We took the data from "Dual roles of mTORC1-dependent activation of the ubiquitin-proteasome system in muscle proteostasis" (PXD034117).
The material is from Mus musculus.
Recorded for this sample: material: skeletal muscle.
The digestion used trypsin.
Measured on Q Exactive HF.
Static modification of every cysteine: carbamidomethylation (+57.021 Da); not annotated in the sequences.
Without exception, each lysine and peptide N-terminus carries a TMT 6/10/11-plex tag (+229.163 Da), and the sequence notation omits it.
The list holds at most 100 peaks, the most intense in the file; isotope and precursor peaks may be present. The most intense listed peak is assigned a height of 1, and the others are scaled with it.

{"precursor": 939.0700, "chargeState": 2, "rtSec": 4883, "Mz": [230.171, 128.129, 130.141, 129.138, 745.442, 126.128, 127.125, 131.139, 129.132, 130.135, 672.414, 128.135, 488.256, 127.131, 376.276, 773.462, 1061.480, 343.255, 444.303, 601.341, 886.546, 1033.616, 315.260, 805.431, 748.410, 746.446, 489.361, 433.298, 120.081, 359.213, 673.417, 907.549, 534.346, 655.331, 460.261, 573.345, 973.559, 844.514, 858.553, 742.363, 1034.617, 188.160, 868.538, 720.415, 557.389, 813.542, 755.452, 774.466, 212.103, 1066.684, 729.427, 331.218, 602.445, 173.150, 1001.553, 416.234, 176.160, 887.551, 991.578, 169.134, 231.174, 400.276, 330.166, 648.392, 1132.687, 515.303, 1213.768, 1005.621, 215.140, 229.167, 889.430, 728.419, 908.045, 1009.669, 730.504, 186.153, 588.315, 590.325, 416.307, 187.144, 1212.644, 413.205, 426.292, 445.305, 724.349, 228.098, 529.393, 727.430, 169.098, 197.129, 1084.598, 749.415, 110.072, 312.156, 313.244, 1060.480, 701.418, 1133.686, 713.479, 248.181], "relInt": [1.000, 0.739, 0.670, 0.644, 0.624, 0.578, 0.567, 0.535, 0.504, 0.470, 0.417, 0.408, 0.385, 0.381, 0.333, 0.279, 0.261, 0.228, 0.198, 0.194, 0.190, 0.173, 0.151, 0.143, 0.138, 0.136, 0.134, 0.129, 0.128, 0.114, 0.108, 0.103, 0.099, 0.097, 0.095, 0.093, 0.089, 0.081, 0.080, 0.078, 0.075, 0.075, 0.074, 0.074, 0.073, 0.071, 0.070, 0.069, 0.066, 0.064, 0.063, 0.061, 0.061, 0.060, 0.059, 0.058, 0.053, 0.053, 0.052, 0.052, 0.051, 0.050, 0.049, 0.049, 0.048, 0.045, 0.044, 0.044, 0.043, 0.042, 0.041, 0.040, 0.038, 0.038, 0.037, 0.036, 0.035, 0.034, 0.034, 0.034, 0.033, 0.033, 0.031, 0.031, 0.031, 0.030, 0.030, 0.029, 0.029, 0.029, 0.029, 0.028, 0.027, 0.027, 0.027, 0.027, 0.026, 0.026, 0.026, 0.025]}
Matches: {"LTLDTIFVPNTGK": 0.90}
PTMs: only the fixed ones; Molecular formula: C81[13C]8H147N17[15N]2O24; Theoretical neutral mass: 1876.1075 Da; Explained intensity: 76%; Backbone bonds with an ion: 12 of 12; Organism: Mus musculus; Residues the ladder does not order: none
Peak labels:
mz,ion
230.171,whole tag
128.129,tag reporter
130.141,tag reporter
129.138,tag reporter
745.442,y5
126.128,tag reporter
127.125,tag reporter
131.139,tag reporter
129.132,tag reporter
130.135,tag reporter
672.414,b4
128.135,tag reporter
127.131,tag reporter
376.276,y1
773.462,b5
343.255,b1
444.303,b2
886.546,b6
1033.616,b7
315.260,a1
746.446,y5 isotope
433.298,y2
120.081,imm. F
673.417,b4 isotope
534.346,y3
844.514,y6
858.553,a6
1034.617,b7 isotope
868.538,b6-H2O
557.389,b3
755.452,b5-H2O
774.466,b5 isotope
212.103,int PN
887.551,b6 isotope
991.578,y7
169.134,int VP-CO
231.174,whole tag isotope
330.166,int TLD
648.392,y4
1132.687,b8
1005.621,a7
215.140,int TL
728.419,y5-NH3
416.307,a2
187.144,int TL-CO
426.292,b2-H2O
445.305,b2 isotope
529.393,a3
727.430,y5-H2O
197.129,int VP
312.156,int TLD-H2O
1133.686,b8 isotope
Probably co-isolated: EEIFGPVM[Oxidation]QILK, 2+, precursor 939.55. Ions: b2 488.256, y2 489.361, b3 601.341, y3 602.445, y4 730.504, b4 748.410, b5 805.431, b7 1001.553